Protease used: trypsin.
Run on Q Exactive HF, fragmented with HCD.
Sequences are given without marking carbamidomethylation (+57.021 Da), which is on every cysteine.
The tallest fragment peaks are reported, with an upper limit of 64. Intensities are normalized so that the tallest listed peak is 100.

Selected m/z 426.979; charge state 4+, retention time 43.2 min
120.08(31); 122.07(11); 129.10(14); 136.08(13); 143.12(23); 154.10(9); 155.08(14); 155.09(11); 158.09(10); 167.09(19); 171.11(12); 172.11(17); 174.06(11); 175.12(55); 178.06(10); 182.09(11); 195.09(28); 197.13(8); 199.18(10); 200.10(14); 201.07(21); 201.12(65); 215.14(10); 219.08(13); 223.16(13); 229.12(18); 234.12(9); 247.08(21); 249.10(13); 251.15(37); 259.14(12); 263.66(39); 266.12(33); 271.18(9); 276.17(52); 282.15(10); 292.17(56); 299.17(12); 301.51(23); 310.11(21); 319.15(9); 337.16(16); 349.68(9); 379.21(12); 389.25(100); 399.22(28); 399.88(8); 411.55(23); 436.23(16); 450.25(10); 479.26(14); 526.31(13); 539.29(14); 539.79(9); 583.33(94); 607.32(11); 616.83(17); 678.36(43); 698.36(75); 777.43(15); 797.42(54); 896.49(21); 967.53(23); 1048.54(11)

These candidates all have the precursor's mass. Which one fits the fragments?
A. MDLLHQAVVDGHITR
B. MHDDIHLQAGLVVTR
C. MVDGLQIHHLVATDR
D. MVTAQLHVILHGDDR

A

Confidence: 99%
Fragment ions: 143.12 internal AV-CO | 158.09 y1-NH3+ | 167.09 internal GH-CO | 171.11 internal AV | 172.11 internal QA-CO | 175.12 y1+ | 195.09 internal GH | 197.13 internal IT-H2O | 200.10 internal QA | 201.12 internal DL-CO | 215.14 internal IT | 219.08 a2+ | 223.16 internal LH-CO | 229.12 internal DL | 247.08 b2+ | 251.15 internal LH | 259.14 y2-NH3+ | 263.66 y4++ | 266.12 internal HQ | 276.17 y2+ | 292.17 y5++ | 299.17 internal QAV | 310.11 internal DGH | 337.16 internal HQA | 349.68 y6++ | 379.21 internal LHQ | 389.25 y3+ | 399.22 y7++ | 411.55 y11+++ | 436.23 internal HQAV | 450.25 internal LHQA | 479.26 internal DLLH | 526.31 y4+ | 539.29 y10-H2O++ | 539.79 y10-NH3++ | 583.33 y5+ | 616.83 y11++ | 698.36 y6+ | 797.42 y7+ | 896.49 y8+ | 967.53 y9+